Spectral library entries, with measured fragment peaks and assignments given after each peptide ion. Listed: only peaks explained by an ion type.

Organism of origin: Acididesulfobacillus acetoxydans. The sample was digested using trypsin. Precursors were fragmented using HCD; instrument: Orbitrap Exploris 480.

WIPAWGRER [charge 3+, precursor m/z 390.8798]
{141.103, 76} [int. PA-CO]
{159.092, 128} [Imm-W]
{169.098, 44} [int. PA]
{175.120, 63} [y1]
{272.177, 301} [a2]
{291.155, 34} [y7+++]
{300.170, 17} [b2]
{352.188, 52} [y5++]
{387.705, 164} [y6++]
{427.721, 54} [y7-NH3++]
{436.232, 999} [y7++]
{492.777, 118} [y8++]
{500.262, 23} [y4-NH3]
{686.340, 58} [y5-NH3]
{697.346, 25} [int. PAWGRE]
{703.362, 29} [y5]
{757.376, 70} [y6-NH3]
{774.403, 29} [y6]
Confidence: high, 99%

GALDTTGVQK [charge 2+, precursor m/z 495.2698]
{101.072, 299} [a2]
{129.067, 210} [b2]
{129.103, 92} [y1-H2O]
{130.087, 44} [y1-NH3]
{147.114, 107} [y1]
{157.134, 241} [int. AL-CO]
{185.129, 117} [int. AL]
{201.125, 93} [int. LD-CO]
{214.156, 26} [a3]
{217.083, 48} [int. DT]
{229.120, 170} [int. LD]
{242.151, 103} [b3]
{257.163, 71} [y2-H2O]
{258.146, 124} [y2-NH3]
{275.173, 146} [y2]
{300.157, 43} [int. ALD]
{317.185, 27} [y6++]
{365.695, 35} [y7-H2O++]
{374.242, 28} [y3]
{375.152, 40} [int. DTTG]
{422.235, 145} [y8-H2O++]
{431.262, 183} [y4]
{486.265, 53} [parent-H2O++]
{532.312, 284} [y5]
{633.360, 578} [y6]
{730.380, 233} [y7-H2O]
{748.388, 999} [y7]
{843.454, 45} [y8-H2O]
{861.474, 270} [y8]
Confidence: high, 99%

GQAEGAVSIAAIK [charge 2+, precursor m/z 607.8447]
{101.072, 45} [Imm-Q]
{102.056, 96} [Imm-E]
{129.067, 136} [int. GA]
{129.103, 356} [y1-H2O]
{130.087, 47} [y1-NH3]
{147.114, 124} [y1]
{158.093, 44} [a2]
{169.062, 383} [b2-NH3]
{173.094, 69} [int. AE-CO]
{186.088, 999} [b2]
{201.089, 120} [int. AE]
{229.131, 54} [a3]
{240.100, 81} [b3-NH3]
{257.126, 310} [b3]
{258.109, 47} [int. AEG]
{260.199, 67} [y2]
{329.145, 61} [int. QAE]
{331.237, 116} [y3]
{343.200, 47} [int. SIAA]
{369.145, 72} [b4-NH3]
{402.273, 145} [y4]
{515.359, 94} [y5]
{570.327, 113} [y12-H2O++]
{599.337, 67} [parent-NH3++]
{602.394, 330} [y6]
{701.461, 318} [y7]
{772.499, 154} [y8]
{829.518, 757} [y9]
{940.554, 57} [y10-H2O]
{958.560, 388} [y10]
{1029.599, 722} [y11]
Confidence: high, 99%

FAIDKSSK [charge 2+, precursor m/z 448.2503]
{120.081, 999} [Imm-F]
{129.103, 341} [y1-H2O]
{130.087, 74} [y1-NH3]
{147.114, 106} [y1]
{191.119, 468} [a2]
{219.114, 229} [b2]
{244.131, 43} [int. DK]
{321.179, 109} [y3]
{339.198, 93} [y6++]
{374.715, 161} [y7++]
{564.307, 433} [y5]
{659.374, 52} [y6-H2O]
{677.387, 624} [y6]
{748.425, 364} [y7]
Confidence: high, 99%